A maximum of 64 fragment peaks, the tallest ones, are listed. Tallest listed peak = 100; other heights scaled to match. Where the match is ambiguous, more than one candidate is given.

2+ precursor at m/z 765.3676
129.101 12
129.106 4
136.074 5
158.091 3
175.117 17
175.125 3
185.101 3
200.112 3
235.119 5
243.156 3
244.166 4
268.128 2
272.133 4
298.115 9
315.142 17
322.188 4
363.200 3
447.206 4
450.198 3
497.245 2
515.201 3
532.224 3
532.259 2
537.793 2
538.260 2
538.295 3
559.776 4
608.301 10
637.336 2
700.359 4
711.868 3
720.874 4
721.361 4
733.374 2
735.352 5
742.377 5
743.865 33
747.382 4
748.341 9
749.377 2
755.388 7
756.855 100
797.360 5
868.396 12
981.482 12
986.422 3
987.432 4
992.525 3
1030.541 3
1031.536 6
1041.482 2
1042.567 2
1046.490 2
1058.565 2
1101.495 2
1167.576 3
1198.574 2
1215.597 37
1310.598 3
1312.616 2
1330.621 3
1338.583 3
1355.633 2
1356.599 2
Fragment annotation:
m/z 136.07: immonium Y
m/z 158.09: y1-NH3+
m/z 175.12: y1+
m/z 200.11: b1+
m/z 235.12: internal PH
m/z 298.12: b2-NH3+
m/z 315.14: b2+
m/z 322.19: internal HLA
m/z 447.21: b7++
m/z 450.20: y3-NH3+
m/z 532.22: b4-NH3+
m/z 532.26: b9++
m/z 538.26: y4+
m/z 559.78: y9++
m/z 608.30: y10++
m/z 637.34: y5+
m/z 733.37: b6+
m/z 756.86: precursor-NH3++
m/z 797.36: y6+
m/z 868.40: y7+
m/z 981.48: y8+
m/z 1046.49: b9-NH3+
m/z 1198.57: y10-NH3+
m/z 1215.60: y10+
m/z 1312.62: y11-H2O+
m/z 1330.62: y11+
m/z 1338.58: b11-NH3+
Match: [Carbamyl]-RDPHLAC[Carbamidomethyl]VAYER
Confidence in the match: 99%
Not ruled out: none
Mods: carbamylation on the N-terminus and carbamidomethylation on C7
Calculated mass: 1528.7205 Da
Precursor error: +0.1 ppm
Explained intensity: 62%
Bond coverage: 10 of 11
Neutral mass: 1528.721 Da
Order not shown by the fragments: Y10-E11

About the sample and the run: Sample source (organism): Homo sapiens. Sample details: clinical group: histologically normal; time: adult; material: natural killer cells; extract: basic reversed-phase peptide fractionation; method: basic reversed-phase fractionation, LTQ Orbitrap Elite; fraction: 20. Protease used: trypsin. Fragmentation method: HCD.